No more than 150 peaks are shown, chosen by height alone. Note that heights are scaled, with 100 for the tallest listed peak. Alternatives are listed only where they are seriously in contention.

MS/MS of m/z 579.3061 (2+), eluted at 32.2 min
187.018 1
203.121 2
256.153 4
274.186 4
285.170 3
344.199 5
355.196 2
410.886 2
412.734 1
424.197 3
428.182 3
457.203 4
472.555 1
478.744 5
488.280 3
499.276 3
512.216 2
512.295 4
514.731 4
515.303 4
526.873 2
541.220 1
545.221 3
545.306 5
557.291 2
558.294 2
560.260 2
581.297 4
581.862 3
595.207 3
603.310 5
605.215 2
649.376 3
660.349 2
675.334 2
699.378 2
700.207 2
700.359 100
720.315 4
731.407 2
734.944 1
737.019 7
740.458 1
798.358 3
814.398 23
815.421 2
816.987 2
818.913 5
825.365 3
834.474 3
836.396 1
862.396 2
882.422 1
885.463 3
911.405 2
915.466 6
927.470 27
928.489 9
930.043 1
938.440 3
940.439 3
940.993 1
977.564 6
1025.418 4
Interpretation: MVLNPDVN(deam)VR
Probability: 0.95
Modifications: deamidation on N8
Precursor mass error: +5.7 ppm
Share of listed intensity explained: 43%
Stretches of unproven order: M1-L3, V7-N8, V9-R10
Matched peaks:
ion	m/z
y2	274.186
y4	488.280
y5	603.310
y6	700.359
y7	814.398
b3	344.199
a2	203.121

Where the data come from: This one is from Flavobacterium johnsoniae. The protein sample was treated with trypsin for digestion. MS/MS acquired on timsTOF Pro.